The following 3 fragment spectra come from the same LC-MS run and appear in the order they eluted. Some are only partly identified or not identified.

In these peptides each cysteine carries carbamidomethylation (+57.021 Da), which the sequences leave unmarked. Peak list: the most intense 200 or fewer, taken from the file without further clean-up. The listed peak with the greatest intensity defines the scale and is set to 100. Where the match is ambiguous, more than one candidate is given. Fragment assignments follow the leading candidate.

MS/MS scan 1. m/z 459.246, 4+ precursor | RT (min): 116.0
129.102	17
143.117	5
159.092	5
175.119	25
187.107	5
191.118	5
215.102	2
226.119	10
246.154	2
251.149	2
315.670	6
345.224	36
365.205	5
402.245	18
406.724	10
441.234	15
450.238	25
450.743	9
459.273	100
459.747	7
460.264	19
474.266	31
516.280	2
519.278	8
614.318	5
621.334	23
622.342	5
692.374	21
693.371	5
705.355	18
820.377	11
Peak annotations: 175.119 [y1 +R] | 345.224 [y3 +GL] | 474.266 [y4 +E] | 621.334 [y5 +F] | 692.374 [y6 +A] | 251.149 [b2 +HI] | 315.670 [b5^2+ +IHE] | 365.205 [b6^2+ +V] | 406.724 [b7-18^2+] | 450.238 [b8-18^2+] | 226.119 [internal-PQ] | 450.743 [b8-18^2+ 13C] | 622.342 [y5 13C]
Likeliest peptide: HIIHEVTSPQAFEGLR (99%)
Bond coverage: 8 of 15
Order not shown by the fragments: H1-I2, I3-E5, T7-Q10, G14-L15

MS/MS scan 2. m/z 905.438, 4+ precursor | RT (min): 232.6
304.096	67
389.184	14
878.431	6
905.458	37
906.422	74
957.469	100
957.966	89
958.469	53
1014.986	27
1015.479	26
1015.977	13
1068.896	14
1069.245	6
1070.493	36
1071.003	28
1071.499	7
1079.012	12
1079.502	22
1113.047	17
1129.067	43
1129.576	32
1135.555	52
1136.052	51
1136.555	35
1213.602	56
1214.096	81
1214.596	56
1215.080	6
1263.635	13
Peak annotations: 957.469 [y17^2+] | 1014.986 [y18^2+ +D] | 1079.012 [y19^2+ +Q] | 1135.555 [y20^2+ +L] | 1213.602 [y22^2+ +GV] | 304.096 [b3 +MGD] | 1070.493 [y19-17^2+] | 957.966 [y17^2+ 13C] | 958.469 [y17^2+ 13C2] | 1015.479 [y18^2+ 13C] | 1015.977 [y18^2+ 13C2] | 1071.003 [y19-17^2+ 13C] | 1071.499 [y19-17^2+ 13C2] | 1136.052 [y20^2+ 13C] | 1136.555 [y20^2+ 13C2] | 1214.096 [y22^2+ 13C] | 1214.596 [y22^2+ 13C2]
Likeliest peptide: MGDLQGIDYTVGVLQDPFQHFHMGITAENVSAK (60%); else something unlisted (40%)

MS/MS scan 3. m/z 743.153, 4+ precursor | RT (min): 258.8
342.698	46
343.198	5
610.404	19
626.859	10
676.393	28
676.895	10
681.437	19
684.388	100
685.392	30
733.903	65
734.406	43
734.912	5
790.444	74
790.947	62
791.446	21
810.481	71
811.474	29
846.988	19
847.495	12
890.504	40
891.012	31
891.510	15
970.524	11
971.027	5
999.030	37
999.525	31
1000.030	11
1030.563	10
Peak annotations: 684.388 [y6] | 342.698 [y6^2+] | 626.859 [y11^2+] | 676.393 [y12^2+ +V] | 733.903 [y13^2+ +D] | 790.444 [y14^2+ +L] | 846.988 [y15^2+ +L] | 890.504 [y16^2+ +S] | 970.524 [y17^2+ +C] | 999.030 [y18^2+ +G] | 610.404 [b5] | 681.437 [b6 +A] | 810.481 [b7 +E] | 1030.563 [b9 +YG] | 343.198 [y6^2+ 13C] | 676.895 [y12^2+ 13C] | 685.392 [y6 13C] | 734.406 [y13^2+ 13C] | 734.912 [y13^2+ 13C2] | 790.947 [y14^2+ 13C] | 791.446 [y14^2+ 13C2] | 847.495 [y15^2+ 13C] | 891.012 [y16^2+ 13C] | 891.510 [y16^2+ 13C2] | 971.027 [y17^2+ 13C] | 999.525 [y18^2+ 13C] | 1000.030 [y18^2+ 13C2]
Likeliest peptide: LRNLLAEYGCSLLDVINILDPQAGRR (90%)
Bond coverage: 12 of 25
Order not shown by the fragments: L1-L5, I16-D20, P21-R26

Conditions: The sample under study is from Pseudomonas putida KT2440. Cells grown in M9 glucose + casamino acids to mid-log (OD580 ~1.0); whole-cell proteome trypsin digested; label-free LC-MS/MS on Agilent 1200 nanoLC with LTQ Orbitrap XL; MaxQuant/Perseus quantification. Sample details: strain: PaW85 (KT2440 isogenic); material: whole cells; genotype: wild type; medium: M9 glucose + casamino acids; time: mid-log phase. Digestion was done with trypsin. MS used: LTQ Orbitrap XL.